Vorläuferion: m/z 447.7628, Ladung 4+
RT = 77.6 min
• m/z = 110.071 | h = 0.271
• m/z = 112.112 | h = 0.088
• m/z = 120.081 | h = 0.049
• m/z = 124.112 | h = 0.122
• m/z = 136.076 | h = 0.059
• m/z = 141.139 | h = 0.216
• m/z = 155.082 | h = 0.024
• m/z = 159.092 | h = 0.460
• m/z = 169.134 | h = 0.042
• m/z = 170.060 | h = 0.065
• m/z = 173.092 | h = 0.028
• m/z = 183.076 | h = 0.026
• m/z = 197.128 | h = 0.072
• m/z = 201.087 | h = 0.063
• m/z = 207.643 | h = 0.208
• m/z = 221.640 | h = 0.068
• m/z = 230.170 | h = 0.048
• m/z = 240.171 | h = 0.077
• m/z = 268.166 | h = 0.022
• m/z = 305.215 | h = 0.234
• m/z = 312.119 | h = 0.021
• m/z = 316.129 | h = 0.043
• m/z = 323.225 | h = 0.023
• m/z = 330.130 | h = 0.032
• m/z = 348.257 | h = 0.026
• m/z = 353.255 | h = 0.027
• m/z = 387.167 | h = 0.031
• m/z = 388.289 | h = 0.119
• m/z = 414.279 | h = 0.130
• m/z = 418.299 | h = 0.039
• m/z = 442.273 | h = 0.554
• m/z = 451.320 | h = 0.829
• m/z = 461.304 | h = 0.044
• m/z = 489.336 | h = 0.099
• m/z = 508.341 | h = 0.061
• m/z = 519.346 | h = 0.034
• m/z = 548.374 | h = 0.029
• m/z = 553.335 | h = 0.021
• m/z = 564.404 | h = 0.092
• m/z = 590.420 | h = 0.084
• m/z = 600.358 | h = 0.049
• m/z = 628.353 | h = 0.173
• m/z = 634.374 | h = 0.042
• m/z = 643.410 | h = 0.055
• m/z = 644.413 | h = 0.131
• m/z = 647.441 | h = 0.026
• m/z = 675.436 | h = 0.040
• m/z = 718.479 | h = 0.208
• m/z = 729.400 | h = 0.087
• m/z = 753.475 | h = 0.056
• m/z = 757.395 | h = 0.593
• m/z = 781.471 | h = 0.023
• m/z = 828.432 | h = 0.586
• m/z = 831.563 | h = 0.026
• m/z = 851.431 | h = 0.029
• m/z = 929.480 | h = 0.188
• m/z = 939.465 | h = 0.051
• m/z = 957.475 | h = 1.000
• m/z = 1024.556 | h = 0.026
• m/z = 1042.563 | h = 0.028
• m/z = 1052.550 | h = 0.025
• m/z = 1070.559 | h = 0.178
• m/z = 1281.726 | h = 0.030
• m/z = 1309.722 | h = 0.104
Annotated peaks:
110.071	Imm-H
155.082	AT(-18.01) internal
159.092	Imm-W
169.134	T(-18.01)L-CO internal
173.092	EA-CO internal
183.076	EA-H2O internal
197.128	T(-18.01)L internal
201.087	EA internal
221.640	b1++
268.166	LAT(-18.01) internal
305.215	whole tag
312.119	EAE-H2O internal
316.129	WE internal
330.130	EAE internal
387.167	WEA internal
414.279	a1+
442.273	b1+
451.320	y1+
564.404	y2+
600.358	a2+
628.353	b2+
647.441	y3+
718.479	y4+
729.400	a3+
757.395	b3+
828.432	b4+
831.563	y5+
929.480	a5+
939.465	b5-H2O+
957.475	b5+
1042.563	a6+
1052.550	b6-H2O+
1070.559	b6+
Possible peptides:
* (+304.21)-HWEAELAT(-18.01)LK(+304.21), 0.90
Formula: C71[13C]14H132N16[15N]4O21; Monoisotopic mass: 1787.0227 Da; Precursor error: -0.3 ppm; Cleavages seen: 9 of 9; Organism: Rattus norvegicus

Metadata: Sample source (organism): Rattus norvegicus. Sample details: material: hippocampus; time: young adult (8 weeks old at start); tmt mix: ethanol gavage and water gavage rats; fraction: 3. Digestion was done with trypsin. The instrument was Q Exactive HF.